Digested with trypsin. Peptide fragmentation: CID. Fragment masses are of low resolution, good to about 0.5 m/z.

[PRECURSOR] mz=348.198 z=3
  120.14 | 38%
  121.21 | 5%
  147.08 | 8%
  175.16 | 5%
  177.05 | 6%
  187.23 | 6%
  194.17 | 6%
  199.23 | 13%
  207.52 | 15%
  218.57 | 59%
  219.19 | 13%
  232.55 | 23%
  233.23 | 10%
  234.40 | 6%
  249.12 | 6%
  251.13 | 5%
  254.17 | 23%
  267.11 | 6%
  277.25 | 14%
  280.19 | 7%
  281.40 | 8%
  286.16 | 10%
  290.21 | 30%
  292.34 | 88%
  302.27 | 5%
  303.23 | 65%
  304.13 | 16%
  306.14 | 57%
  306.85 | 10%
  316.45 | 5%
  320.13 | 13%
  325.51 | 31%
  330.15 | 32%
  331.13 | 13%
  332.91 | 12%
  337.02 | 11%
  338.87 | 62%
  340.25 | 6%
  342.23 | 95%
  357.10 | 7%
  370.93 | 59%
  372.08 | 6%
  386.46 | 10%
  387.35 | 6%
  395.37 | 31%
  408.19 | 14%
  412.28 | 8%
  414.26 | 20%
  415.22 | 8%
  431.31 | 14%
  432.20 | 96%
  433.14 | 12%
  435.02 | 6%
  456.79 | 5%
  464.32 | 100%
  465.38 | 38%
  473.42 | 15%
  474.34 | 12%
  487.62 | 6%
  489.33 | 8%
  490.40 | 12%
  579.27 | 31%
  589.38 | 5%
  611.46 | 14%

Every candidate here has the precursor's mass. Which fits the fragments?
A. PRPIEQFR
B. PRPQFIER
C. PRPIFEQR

Selected: C, PRPIFEQR.

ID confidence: 99%
Matched peaks: 120.14 = imm F, 175.16 = y1, 232.55 = b4(2+), 254.17 = b2, 286.16 = y2-NH3, 290.21 = y4(2+), 303.23 = y2, 306.14 = b5(2+), 342.23 = prec-H2O(3+), 370.93 = b6(2+), 395.37 = y6(2+), 414.26 = y3-H2O, 432.20 = y3, 433.14 = y3 M+1, 464.32 = b4, 465.38 = b4 M+1, 473.42 = y7(2+), 579.27 = y4, 611.46 = b5